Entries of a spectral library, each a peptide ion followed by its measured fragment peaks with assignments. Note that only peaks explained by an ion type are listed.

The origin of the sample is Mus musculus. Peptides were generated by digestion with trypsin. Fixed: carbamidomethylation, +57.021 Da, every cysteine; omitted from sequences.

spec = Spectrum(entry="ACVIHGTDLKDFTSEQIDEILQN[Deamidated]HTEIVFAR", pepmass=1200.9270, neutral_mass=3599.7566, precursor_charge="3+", msms=[(110.072,2334,"imm(H)"),(120.081,1762,"imm(F)"),(175.119,3252,"y1"),(232.075,3737,"b2"),(331.143,5442,"b3"),(393.224,3310,"y3"),(492.293,2691,"y4"),(553.292,2168,"a5"),(581.289,3330,"b5"),(605.378,1781,"y5"),(835.465,3669,"y7"),(854.383,3274,"b8"),(967.465,1830,"b9"),(972.524,8042,"y8"),(1015.984,1938,"b18++"),(1080.498,2502,"b19++"),(1081.002,4693,"b19++ isotope"),(1087.553,9999,"y9"),(1195.247,2462,"precursor-NH3+++"),(1198.587,1643,"y10-NH3"),(1215.610,6161,"y10"),(1328.693,5085,"y11"),(1570.811,1641,"y13")])
Probability: 98%